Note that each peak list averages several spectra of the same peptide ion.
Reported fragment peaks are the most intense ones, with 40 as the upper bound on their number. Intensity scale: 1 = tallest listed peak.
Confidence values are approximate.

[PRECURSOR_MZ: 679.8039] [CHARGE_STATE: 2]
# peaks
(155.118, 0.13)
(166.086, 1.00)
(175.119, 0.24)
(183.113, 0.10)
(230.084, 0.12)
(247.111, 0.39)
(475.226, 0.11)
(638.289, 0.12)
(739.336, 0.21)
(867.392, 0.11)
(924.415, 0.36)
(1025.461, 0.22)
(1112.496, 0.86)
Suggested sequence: VM(ox)STGQTYNADR
Confidence in the match: high, 99%
Mods: oxidation on M2
Elemental formula: C54H87N17O22S
Theoretical neutral mass: 1357.5932 Da
Cleavages seen: 8 of 11
Protein's organism: Escherichia coli
Annotated peaks:
* 175.119 = y1
* 183.113 = b2-CH4SO
* 247.111 = b2
* 475.226 = y4
* 638.289 = y5
* 739.336 = y6
* 867.392 = y7
* 924.415 = y8
* 1025.461 = y9
* 1112.496 = y10

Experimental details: The biological source of the sample is Escherichia coli. Precursor fragmentation: HCD.